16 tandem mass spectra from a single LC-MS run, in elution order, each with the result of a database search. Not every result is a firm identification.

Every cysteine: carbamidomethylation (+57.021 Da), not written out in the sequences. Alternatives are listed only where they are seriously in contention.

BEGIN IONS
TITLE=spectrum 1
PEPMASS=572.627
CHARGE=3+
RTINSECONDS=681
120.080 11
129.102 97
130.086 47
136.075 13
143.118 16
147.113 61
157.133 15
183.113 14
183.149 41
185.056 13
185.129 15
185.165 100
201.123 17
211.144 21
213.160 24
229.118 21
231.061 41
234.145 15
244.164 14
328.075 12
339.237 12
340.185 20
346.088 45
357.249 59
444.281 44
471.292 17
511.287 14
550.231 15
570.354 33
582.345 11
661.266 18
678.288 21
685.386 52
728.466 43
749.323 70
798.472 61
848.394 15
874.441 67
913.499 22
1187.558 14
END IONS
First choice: VIASGTPLEVAQNCEK
Estimated confidence: fairly confident
Formula: C72H122N20O26S | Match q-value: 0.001
Fragment assignments: y1-H2O (129.102) | y1-NH3 (130.086) | y1 (147.113) | a2 (185.165) | b2 (213.160) | PLE internal (340.185) | b6-H2O (511.287) | y4 (550.231) | y5-NH3 (661.266) | y5 (678.288) | y6 (749.323) | y7 (848.394)

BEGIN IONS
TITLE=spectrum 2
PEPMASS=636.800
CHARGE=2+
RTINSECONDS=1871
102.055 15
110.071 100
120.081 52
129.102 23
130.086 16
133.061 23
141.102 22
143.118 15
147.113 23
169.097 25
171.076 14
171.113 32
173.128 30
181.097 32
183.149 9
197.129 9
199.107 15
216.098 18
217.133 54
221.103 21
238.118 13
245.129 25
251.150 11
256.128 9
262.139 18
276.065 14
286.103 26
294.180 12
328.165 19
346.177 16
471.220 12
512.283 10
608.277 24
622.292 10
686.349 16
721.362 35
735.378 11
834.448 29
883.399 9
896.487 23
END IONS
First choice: DCTPIYQTFK
Estimated confidence: confident
Formula: C57H85N13O18S | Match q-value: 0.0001
Fragment assignments: Imm-F (120.081) | y1-H2O (129.102) | y1-NH3 (130.086) | y1 (147.113) | b2 (276.065) | y2 (294.180) | y5 (686.349) | y7 (896.487)

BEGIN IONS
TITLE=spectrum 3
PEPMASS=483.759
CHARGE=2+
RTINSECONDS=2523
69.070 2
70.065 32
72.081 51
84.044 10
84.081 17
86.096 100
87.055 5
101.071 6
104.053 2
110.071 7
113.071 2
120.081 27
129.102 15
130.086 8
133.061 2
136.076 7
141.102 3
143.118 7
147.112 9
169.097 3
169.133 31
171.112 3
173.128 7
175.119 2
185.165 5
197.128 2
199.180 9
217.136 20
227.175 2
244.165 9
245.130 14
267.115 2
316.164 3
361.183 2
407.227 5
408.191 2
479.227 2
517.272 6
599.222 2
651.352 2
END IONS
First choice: LMAPFYPK
Estimated confidence: fairly confident
Formula: C48H71N9O10S | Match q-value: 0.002
Fragment assignments: Imm-P (70.065) | Imm-K-NH3 (84.081) | Imm-L/I (86.096) | Imm-M (104.053) | Imm-F (120.081) | y1-H2O (129.102) | y1-NH3 (130.086) | Imm-Y (136.076) | AP-CO internal (141.102) | y1 (147.112) | AP internal (169.097) | a2 (217.136) | y2 (244.165) | b2 (245.130) | b3 (316.164) | y3 (407.227) | PFY internal (408.191) | APFY internal (479.227) | y5 (651.352)

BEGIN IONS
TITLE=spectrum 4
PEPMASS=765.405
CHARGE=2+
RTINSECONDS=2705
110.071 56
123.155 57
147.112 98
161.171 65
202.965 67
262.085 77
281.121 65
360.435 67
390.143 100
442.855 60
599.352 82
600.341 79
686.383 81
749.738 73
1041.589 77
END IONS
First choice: M[Oxidation]NQVELLSPAGNLK
Estimated confidence: fairly confident
Formula: C65H112N18O22S | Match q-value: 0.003
Fragment assignments: y1 (147.112) | b2 (262.085) | b3 (390.143) | y6 (599.352) | y7 (686.383) | y10 (1041.589)

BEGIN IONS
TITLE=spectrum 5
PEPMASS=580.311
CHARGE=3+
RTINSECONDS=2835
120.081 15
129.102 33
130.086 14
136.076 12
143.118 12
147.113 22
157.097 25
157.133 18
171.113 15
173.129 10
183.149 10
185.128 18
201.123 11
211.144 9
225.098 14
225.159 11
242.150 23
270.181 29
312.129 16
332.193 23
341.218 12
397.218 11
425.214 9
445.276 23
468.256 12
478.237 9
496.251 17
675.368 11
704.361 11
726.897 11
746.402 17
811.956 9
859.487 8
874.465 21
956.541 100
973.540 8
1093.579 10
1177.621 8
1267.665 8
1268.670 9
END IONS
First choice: M[Oxidation]PLVTAHVGISLEEAR
Estimated confidence: tentative
Fragment assignments: y6 (704.361) | y8 (874.465) | y9 (973.540) | y10-NH3 (1093.579)

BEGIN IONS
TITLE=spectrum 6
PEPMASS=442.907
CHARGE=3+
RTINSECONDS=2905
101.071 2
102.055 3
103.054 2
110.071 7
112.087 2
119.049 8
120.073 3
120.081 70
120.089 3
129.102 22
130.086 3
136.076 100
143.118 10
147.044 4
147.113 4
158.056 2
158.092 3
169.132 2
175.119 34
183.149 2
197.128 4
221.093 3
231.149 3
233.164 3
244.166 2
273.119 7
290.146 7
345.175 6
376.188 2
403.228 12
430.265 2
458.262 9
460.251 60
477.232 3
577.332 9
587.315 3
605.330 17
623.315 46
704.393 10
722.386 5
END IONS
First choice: KTDIFVYGIDR
Estimated confidence: confident
Formula: C61H95N15O18 | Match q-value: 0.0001
Fragment assignments: Imm-R-NH3 (112.087) | Imm-F (120.081) | Imm-Y (136.076) | y1-NH3 (158.092) | y1 (175.119) | YG internal (221.093) | y2-NH3 (273.119) | y2 (290.146) | b3 (345.175) | DIF internal (376.188) | y3 (403.228) | a4 (430.265) | b4 (458.262) | y4 (460.251) | TDIF internal (477.232) | a5 (577.332) | b5-H2O (587.315) | b5 (605.330) | y5 (623.315) | b6 (704.393) | y6 (722.386)

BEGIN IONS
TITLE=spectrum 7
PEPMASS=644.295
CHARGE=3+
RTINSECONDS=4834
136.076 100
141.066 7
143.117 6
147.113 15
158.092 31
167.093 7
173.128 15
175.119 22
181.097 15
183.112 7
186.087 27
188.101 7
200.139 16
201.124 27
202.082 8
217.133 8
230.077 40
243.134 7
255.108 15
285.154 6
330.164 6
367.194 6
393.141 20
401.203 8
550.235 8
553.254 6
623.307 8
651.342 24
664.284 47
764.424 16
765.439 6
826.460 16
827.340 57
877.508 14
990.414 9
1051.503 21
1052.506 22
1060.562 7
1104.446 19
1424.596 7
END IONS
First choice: NASLEAIQNYYNCSQR
Estimated confidence: fairly confident
Formula: C80H123N25O29S | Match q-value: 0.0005
Fragment assignments: Imm-Y (136.076) | a2 (158.092) | SL-CO internal (173.128) | y1 (175.119) | SL-H2O internal (183.112) | b2 (186.087) | SL internal (201.124) | LE internal (243.134) | b3-H2O (255.108) | SLE internal (330.164) | ASLE internal (401.203) | y4 (550.235) | y5 (664.284) | y6 (827.340) | y7 (990.414) | y8 (1104.446)

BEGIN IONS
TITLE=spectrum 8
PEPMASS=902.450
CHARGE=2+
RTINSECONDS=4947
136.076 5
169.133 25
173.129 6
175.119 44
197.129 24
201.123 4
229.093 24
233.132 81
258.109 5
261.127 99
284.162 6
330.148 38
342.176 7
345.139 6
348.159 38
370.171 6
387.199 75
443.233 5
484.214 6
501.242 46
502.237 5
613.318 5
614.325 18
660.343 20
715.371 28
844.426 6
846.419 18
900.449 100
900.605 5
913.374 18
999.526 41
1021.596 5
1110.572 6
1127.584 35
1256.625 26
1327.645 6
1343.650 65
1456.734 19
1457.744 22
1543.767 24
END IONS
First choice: M[Oxidation]LSLSEQVGQTLNPDR
Estimated confidence: confident
Formula: C74H126N22O28S | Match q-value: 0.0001
Fragment assignments: LS-CO internal (173.129) | y1 (175.119) | b2-CH4SO (197.129) | LS internal (201.123) | a2 (233.132) | EQ internal (258.109) | b2 (261.127) | b3-CH4SO (284.162) | b3-H2O (330.148) | SEQ internal (345.139) | b3 (348.159) | y3-NH3 (370.171) | y3 (387.199) | b4-H2O (443.233) | y4-NH3 (484.214) | y4 (501.242) | b6-CH4SO (613.318) | y5 (614.325) | y6 (715.371) | y8 (900.449) | y9 (999.526) | y10 (1127.584) | y11 (1256.625) | y12 (1343.650) | y13 (1456.734) | y13 M+1 (1457.744) | y14 (1543.767)

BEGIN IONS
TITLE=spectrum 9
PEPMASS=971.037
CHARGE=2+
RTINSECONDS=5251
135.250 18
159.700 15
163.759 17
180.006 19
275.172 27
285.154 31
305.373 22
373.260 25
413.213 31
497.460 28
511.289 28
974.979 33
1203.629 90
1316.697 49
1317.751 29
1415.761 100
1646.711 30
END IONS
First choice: IGANAVVLSDLPTGSTAVGAK
Estimated confidence: tentative
Fragment assignments: y3 (275.172) | NAV internal (285.154) | y13 (1203.629) | y14 (1316.697) | y15 (1415.761)

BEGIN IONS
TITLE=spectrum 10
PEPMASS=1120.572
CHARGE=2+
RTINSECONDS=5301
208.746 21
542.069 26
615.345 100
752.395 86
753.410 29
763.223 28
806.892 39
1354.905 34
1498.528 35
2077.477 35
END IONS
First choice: EIGVDTGGSNVQFAIHPETLR
Estimated confidence: tentative
Fragment assignments: y5 (615.345) | y6 (752.395)

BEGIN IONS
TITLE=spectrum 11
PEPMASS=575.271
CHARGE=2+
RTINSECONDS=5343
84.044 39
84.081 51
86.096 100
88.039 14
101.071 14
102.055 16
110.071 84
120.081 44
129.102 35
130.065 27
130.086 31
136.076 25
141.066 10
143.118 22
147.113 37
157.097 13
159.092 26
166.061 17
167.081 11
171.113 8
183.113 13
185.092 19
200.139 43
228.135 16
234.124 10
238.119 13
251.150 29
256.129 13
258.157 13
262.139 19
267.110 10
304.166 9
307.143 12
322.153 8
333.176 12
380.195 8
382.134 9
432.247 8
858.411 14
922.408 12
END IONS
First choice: NLGEWLDM[Oxidation]R
Estimated confidence: fairly confident
Formula: C49H76N14O16S | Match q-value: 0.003
Fragment assignments: Imm-E-H2O (84.044) | Imm-L/I (86.096) | Imm-D (88.039) | Imm-E (102.055) | Imm-W (159.092) | a2 (200.139) | b2 (228.135) | y2-CH4SO (258.157) | y2 (322.153) | y7-CH4SO (858.411) | y7 (922.408)

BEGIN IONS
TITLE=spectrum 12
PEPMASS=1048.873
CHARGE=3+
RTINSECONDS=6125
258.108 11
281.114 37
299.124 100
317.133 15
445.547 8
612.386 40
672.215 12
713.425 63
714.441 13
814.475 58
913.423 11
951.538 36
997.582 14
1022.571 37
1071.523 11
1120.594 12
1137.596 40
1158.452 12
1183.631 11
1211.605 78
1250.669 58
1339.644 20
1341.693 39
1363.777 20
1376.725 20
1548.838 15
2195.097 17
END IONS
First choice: AQEVAREENAIQQENAIIDAHTTPLINR
Estimated confidence: fairly confident
Formula: C132H218N42O47 | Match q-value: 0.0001
Fragment assignments: QE internal (258.108) | y5 (612.386) | y6 (713.425) | y7 (814.475) | b8 (913.423) | y8 (951.538) | y9 (1022.571) | y10-NH3 (1120.594) | y10 (1137.596) | b11 (1211.605) | y11 (1250.669) | b12 (1339.644) | y12 (1363.777) | y14 (1548.838)

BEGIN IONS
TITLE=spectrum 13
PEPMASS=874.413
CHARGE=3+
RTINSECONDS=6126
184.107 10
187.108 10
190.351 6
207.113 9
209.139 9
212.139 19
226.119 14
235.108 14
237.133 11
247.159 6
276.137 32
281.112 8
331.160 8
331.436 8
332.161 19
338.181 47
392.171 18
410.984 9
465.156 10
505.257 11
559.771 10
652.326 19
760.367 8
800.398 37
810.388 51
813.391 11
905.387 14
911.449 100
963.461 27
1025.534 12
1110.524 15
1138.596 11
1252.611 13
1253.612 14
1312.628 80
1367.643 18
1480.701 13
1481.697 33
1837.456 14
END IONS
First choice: M[Oxidation]KTEDFHHVIDNNLTSAFIGCR
Estimated confidence: fairly confident
Formula: C112H173N33O36S2 | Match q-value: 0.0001
Fragment assignments: b2-CH4SO (212.139) | b2 (276.137) | y3 (392.171) | y4 (505.257) | y5 (652.326) | y7 (810.388) | b7 (905.387) | y8 (911.449) | y11 (1252.611) | y11 M+1 (1253.612) | y12 (1367.643) | y13 (1480.701)

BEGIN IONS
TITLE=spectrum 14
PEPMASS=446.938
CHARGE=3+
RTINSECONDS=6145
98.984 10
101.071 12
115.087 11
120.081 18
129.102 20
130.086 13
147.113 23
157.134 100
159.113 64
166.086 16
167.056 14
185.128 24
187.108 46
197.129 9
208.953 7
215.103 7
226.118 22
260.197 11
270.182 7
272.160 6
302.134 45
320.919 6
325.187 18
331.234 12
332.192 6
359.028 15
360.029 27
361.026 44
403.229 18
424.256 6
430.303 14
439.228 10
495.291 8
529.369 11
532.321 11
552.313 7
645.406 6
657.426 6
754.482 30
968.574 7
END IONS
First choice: AISVDVPQVVALK
Estimated confidence: confident
Formula: C61H107N15O18 | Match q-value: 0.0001
Fragment assignments: Imm-Q (101.071) | y1-H2O (129.102) | y1-NH3 (130.086) | y1 (147.113) | a2 (157.134) | b2 (185.128) | y2 (260.197) | VVA internal (270.182) | b3 (272.160) | SVD internal (302.134) | VPQ internal (325.187) | y3 (331.234) | VPQV internal (424.256) | y4 (430.303) | PQVVA internal (495.291) | y5 (529.369) | y6 (657.426) | y7 (754.482) | y9 (968.574)

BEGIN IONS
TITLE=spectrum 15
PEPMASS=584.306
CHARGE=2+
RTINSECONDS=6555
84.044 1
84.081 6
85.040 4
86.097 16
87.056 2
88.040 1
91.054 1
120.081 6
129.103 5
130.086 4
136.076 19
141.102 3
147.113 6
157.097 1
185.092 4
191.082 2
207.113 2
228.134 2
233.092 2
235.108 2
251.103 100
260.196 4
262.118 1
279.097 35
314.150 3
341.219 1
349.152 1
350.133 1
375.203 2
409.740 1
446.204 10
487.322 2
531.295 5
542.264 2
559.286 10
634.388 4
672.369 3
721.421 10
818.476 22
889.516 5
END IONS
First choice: DYAPSFNILK
Estimated confidence: confident
Formula: C55H82N12O16 | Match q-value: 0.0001
Fragment assignments: Imm-K-NH3 (84.081) | Imm-L/I (86.097) | Imm-N (87.056) | a1 (88.040) | Imm-F (120.081) | y1-H2O (129.103) | y1-NH3 (130.086) | Imm-Y (136.076) | y1 (147.113) | PS-CO internal (157.097) | PS internal (185.092) | YA-CO internal (207.113) | NI internal (228.134) | YA internal (235.108) | a2 (251.103) | y2 (260.196) | FN internal (262.118) | b2 (279.097) | NIL internal (341.219) | SFN internal (349.152) | b3 (350.133) | FNI internal (375.203) | y7²⁺ (409.740) | PSFN internal (446.204) | y4 (487.322) | PSFNI internal (559.286) | y5 (634.388) | PSFNIL internal (672.369) | y6 (721.421) | y7 (818.476) | y8 (889.516)

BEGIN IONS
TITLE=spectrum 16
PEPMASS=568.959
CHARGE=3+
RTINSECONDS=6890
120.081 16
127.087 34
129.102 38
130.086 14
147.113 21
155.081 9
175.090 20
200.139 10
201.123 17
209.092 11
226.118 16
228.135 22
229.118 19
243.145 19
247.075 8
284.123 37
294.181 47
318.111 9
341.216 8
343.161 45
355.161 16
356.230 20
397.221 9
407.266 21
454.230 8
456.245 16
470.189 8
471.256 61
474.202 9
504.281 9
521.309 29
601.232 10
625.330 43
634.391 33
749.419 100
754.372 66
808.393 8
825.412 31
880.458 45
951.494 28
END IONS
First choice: NKIDPGEAMDINLFK
Estimated confidence: confident
Formula: C75H121N19O24S | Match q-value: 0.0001
Fragment assignments: Imm-F (120.081) | PG-CO internal (127.087) | y1-H2O (129.102) | y1-NH3 (130.086) | y1 (147.113) | PG internal (155.081) | IN-CO internal (200.139) | ID-CO internal (201.123) | b2-NH3 (226.118) | IN internal (228.135) | ID internal (229.118) | b2 (243.145) | MD internal (247.075) | PGE internal (284.123) | y2 (294.181) | AMD internal (318.111) | INL internal (341.216) | DIN internal (343.161) | PGEA internal (355.161) | b3 (356.230) | y3 (407.266) | b4-NH3 (454.230) | DINL internal (456.245) | b4 (471.256) | MDIN internal (474.202) | y4-NH3 (504.281) | y4 (521.309) | PGEAMD internal (601.232) | b6 (625.330) | y5 (634.391) | y6 (749.419) | b7 (754.372) | b8 (825.412) | y7 (880.458) | y8 (951.494)

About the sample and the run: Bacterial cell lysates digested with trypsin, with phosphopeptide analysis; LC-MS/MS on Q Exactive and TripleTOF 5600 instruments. Sample details: organism: Helicobacter pylori. Proteins were digested with trypsin.